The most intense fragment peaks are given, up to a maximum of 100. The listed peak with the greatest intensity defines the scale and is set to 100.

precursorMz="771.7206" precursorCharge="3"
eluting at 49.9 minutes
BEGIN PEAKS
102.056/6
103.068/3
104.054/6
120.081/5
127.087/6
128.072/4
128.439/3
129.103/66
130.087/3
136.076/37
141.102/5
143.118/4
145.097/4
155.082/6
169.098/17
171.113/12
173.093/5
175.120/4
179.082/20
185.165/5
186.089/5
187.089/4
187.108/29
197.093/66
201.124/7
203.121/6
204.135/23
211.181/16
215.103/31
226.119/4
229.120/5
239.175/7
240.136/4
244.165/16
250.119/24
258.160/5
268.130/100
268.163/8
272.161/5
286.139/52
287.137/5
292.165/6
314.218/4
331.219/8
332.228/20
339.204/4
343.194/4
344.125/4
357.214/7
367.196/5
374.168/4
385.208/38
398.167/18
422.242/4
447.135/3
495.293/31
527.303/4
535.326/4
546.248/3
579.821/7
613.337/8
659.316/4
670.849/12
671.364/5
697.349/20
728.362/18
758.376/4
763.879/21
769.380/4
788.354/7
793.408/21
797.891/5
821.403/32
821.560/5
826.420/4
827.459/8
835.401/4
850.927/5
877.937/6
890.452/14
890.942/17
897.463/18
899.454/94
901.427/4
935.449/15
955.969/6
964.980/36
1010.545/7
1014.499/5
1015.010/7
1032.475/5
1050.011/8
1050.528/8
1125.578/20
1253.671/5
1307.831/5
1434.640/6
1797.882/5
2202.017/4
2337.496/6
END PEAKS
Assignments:
204.135	y(2) +GK
332.228	y(3) +K
495.293	y(4) +Y
697.349	y(6) +SD
897.463	y(8) +SL
1010.545	y(9) +I
1125.578	y(10) +D
1253.671	y(11) +K
793.408	y(14)++ +GQF
850.927	y(15)++ +D
1797.882	y(16) +P
899.454	y(16)++
964.980	y(17)++ +M
1014.499	y(18)++ +V
1050.011	y(19)++ +A
215.103	b(2) +[Acetyl]-AT
286.139	b(3) +A
385.208	b(4) +V
129.103	y(1)-H2O
130.087	y(1)-NH3
314.218	y(3)-H2O
890.452	y(16)-H2O++
890.942	y(16)-NH3++
955.969	y(17)-H2O++
197.093	b(2)-H2O
268.130	b(3)-H2O
367.196	b(4)-H2O
901.427	b(17)-NH3++
187.108	a(2)
357.214	a(4)
143.118	int. AV-CO
145.097	int. TA-CO
155.082	int. TA-H2O
171.113	int. AV
173.093	int. TA
186.089	int. GQ
201.124	int. IS
229.120	int. DI
272.161	int. TAV
292.165	int. YK
344.125	int. MPD
398.167	int. PDGQ
104.054	immonium M
120.081	immonium F
136.076	immonium Y
1015.010	y(18)++ 13C
Top candidate: [Acetyl]-ATAVMPDGQFKDISLSDYKGK, 85%
Elemental formula: C102H161N25O34S; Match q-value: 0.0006; Source protein: Peroxiredoxin-1 (PRDX1, Q06830); Location: 17-37; Protein's organism: Homo sapiens; Measured neutral mass: 2312.140 Da; Residues whose order the peaks leave open: A1-T2, G8-F10, S14-L15, S16-D17, G20-K21

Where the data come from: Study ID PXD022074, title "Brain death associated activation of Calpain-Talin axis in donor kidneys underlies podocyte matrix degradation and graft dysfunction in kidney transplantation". organism=Homo sapiens. Sample details: run type: fraction series; material: kidney cortex biopsy, pooled; fraction: gel slice 20. enzyme=trypsin. The instrument in this experiment was Q Exactive HF.